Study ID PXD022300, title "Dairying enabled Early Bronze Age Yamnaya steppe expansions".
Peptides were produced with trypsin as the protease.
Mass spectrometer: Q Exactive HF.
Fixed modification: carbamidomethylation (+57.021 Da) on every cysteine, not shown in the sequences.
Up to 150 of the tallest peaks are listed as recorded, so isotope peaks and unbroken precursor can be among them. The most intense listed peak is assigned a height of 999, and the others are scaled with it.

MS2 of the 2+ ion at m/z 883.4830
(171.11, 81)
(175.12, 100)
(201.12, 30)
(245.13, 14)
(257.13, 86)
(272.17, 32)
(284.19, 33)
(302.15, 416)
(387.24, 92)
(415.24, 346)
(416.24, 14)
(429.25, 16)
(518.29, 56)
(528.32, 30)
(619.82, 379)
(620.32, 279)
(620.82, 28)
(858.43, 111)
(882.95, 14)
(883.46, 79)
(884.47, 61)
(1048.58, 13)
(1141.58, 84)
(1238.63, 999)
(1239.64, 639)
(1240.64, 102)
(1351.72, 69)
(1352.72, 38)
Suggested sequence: AVMILPPSVPQDLTER (prob. 0.99)
Modifications: none
Molecular formula: C78H132N20O24S
Calculated monoisotopic mass: 1764.9444 Da
Error: +4.0 ppm
Intensity explained: 91%
Bonds covered: 8 of 15
Precursor neutral mass: 1764.951 Da
Interpreted peaks:
- 171.11: b2
- 175.12: y1
- 245.13: MI internal
- 302.15: b3
- 387.24: a4
- 415.24: b4
- 416.24: b4 iso1
- 518.29: y4
- 528.32: b5
- 619.82: y11 2+
- 620.32: y11 2+ iso1
- 620.82: y11 2+ iso2
- 858.43: y7
- 1141.58: y10
- 1238.63: y11
- 1239.64: y11 iso1
- 1240.64: y11 iso2
- 1351.72: y12
- 1352.72: y12 iso1